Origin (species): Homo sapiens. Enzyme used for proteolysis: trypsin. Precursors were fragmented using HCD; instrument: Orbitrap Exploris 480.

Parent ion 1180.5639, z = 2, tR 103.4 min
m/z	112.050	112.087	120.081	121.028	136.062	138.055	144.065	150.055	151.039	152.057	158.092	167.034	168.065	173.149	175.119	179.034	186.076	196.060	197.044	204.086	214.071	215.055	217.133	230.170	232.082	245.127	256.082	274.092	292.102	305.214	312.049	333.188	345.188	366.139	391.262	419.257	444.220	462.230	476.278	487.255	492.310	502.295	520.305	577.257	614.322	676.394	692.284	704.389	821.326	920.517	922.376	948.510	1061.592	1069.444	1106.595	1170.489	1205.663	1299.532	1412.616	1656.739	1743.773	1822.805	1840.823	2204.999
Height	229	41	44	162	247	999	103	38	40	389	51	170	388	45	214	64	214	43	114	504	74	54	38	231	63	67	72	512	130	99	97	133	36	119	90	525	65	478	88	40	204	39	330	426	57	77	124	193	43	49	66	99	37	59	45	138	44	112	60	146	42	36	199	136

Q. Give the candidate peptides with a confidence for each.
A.
* (+304.21)-NTPSPFIETFTEDDEASR - high, 99%

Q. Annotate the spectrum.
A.
| m/z | ion |
|---|---|
| 419.257 | b1+ |
| 462.230 | y4+ |
| 577.257 | y5+ |
| 520.305 | b2+ |
| 175.119 | y1+ |
| 492.310 | a2+ |
| 1840.823 | y16+ |
| 704.389 | b4+ |
| 1656.739 | y14+ |
| 1170.489 | y10+ |
| 333.188 | y3+ |
| 692.284 | y6+ |
| 1299.532 | y11+ |
| 948.510 | b6+ |
| 305.214 | whole tag |
| 391.262 | a1+ |
| 676.394 | a4+ |
| 245.127 | y2-NH3+ |
| 922.376 | y8+ |
| 444.220 | y4-H2O+ |
| 1412.616 | y12+ |
| 1069.444 | y9+ |
| 158.092 | y1-NH3+ |
| 920.517 | a6+ |
| 120.081 | imm. F |
| 821.326 | y7+ |
| 1743.773 | y15+ |
| 112.087 | imm. R-NH3 |
| 487.255 | internal PFIE |
| 502.295 | b2-H2O+ |
| 1061.592 | b7+ |
| 1822.805 | y16-H2O+ |

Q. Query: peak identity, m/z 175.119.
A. The ion at m/z 175.119 is y1+, corresponding to the last residue (R), charge 1+.